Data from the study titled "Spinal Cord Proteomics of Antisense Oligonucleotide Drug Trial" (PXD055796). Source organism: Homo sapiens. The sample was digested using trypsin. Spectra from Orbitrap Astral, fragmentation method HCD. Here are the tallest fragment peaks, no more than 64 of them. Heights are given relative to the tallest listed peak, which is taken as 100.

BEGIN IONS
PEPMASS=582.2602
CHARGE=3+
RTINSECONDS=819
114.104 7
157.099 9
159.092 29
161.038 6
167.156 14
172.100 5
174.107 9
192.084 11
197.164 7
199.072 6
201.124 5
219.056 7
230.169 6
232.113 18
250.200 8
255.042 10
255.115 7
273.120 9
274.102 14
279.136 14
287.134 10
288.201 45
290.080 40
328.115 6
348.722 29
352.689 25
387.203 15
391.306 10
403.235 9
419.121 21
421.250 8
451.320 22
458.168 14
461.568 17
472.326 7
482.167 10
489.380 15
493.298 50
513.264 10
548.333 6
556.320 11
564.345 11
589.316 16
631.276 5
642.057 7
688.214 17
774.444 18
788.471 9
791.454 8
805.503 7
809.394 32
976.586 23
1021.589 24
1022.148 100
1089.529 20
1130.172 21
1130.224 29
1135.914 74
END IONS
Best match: [Acetyl]-SC[Carbamidomethyl]ESSMVLGYWDIR
Assignment confidence: high, 90%
Not ruled out: none
Formula: C75H113N19O25S2; Calculated mass: 1743.7596 Da; Protein's organism: Homo sapiens; Precursor neutral mass: 1743.759 Da; Residues the ladder does not order: S1-C2, S4-L8, G9-Y10, I13-R14
Ions assigned: 288.20 [y2] | 290.08 [b2] | 809.39 [y6] | 159.09 [imm W] | 419.12 [b3] | 589.32 [y4] | 403.24 [y3]